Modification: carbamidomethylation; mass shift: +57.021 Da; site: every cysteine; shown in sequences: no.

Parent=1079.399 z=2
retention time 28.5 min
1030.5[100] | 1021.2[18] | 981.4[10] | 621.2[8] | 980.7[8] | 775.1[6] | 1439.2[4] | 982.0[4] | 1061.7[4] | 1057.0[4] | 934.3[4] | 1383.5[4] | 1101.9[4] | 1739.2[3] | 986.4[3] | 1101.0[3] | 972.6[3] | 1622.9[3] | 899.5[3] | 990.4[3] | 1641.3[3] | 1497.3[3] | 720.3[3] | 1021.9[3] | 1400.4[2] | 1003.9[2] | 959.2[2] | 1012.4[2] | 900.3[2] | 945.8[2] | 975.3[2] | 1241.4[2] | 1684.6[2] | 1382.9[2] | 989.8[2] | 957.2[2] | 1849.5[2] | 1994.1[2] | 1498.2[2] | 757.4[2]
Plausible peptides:
* VVCDADDS[+79.9663]DS[+79.9663]DVVSDKSGK | highly likely
* VVCDADDS[+79.9663]DSDVVS[+79.9663]DKSGK | less likely
Localization is not certain.
Theoretical neutral mass: 2156.7858 Da; Share of listed intensity explained: 68%; Cleavages seen: 6 of 18; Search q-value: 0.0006; Organism: Mus musculus; Observed mass: 2156.783 Da
Assigned peaks for the leading candidate: 621.2 -> y6; 720.3 -> y7; 775.1 -> b7; 934.3 -> y9; 959.2 -> b9-H3PO4; 1021.2 -> y18-H2O++ or y18-NH3++; 1030.5 -> precursor-H3PO4++; 1057.0 -> b9; 1241.4 -> b11-H3PO4; 1383.5 -> y12; 1400.4 -> y13-H3PO4; 1439.2 -> b13-H3PO4; 1641.3 -> b15-H3PO4; 1739.2 -> b15; 1849.5 -> b16-H2O

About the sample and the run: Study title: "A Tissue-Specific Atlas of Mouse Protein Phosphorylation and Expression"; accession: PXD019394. The sample comes from Mus musculus. Part of a tissue atlas of mouse protein expression and phosphorylation across nine tissues. These runs hold brain protein expression profiled by GeLC-MS, with 12 gel slices, and testis phosphoproteome profiled by SCX fractionation and IMAC enrichment, with 12 fractions each injected twice. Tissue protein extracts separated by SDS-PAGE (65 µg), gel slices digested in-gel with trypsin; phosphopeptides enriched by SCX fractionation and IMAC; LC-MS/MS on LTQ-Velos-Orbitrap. Protease: trypsin. Fragmentation by CID. MS2 resolution: low (0.5 m/z tolerance).